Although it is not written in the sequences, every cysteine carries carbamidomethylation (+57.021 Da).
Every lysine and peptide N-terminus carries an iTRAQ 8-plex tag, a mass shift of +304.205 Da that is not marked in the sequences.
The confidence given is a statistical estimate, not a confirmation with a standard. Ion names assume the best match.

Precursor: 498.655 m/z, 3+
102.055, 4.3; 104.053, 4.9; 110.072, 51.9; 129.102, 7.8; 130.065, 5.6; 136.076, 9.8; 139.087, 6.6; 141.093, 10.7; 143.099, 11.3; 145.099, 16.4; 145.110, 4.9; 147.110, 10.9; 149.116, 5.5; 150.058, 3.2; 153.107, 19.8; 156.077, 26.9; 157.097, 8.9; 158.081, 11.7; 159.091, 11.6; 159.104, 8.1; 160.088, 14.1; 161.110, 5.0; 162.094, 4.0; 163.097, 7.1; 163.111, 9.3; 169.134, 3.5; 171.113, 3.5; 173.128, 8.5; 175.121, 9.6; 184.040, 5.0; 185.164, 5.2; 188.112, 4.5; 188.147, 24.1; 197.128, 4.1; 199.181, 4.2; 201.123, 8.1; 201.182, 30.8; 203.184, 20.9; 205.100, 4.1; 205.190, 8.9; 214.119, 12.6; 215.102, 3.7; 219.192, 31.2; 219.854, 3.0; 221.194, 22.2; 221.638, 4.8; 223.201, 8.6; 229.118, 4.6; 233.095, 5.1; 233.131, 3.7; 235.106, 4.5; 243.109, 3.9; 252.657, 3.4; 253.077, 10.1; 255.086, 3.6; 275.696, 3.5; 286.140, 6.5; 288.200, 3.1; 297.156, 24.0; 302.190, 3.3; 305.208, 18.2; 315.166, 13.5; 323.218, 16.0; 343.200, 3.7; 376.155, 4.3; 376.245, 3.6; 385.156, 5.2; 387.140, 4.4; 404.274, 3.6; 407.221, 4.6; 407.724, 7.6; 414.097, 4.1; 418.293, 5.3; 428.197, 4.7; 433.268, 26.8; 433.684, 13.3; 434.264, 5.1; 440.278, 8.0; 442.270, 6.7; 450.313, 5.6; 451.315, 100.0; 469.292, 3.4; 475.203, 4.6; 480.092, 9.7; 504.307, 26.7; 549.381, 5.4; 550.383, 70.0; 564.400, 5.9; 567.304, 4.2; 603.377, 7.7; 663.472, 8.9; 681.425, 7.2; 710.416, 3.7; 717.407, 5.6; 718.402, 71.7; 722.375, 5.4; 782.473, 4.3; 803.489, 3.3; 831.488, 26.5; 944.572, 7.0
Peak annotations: 451.315 = y1 | 550.383 = y2 | 275.696 = y2 2+ | 663.472 = y3 | 433.268 = b1 | 504.307 = b2 | 603.377 = b3 | 718.402 = b4 | 831.488 = b5 | 944.572 = b6 | 803.489 = a5 | 286.140 = internal AVD
Matches:
- QAVDIIVK (prob. 99%)
Calculated mass: 1492.9438 Da; Share of listed intensity explained: 32%; Cleavages seen: 7 of 7; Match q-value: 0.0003; Measured neutral mass: 1492.943 Da

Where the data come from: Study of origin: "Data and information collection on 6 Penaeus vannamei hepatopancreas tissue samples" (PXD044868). This sample is of Penaeus vannamei origin. Recorded for this sample: material: hepatopancreas; treatment: white spot syndrome virus infection; time: 12 h post infection. For digestion, trypsin was used. Measured on Q Exactive HF.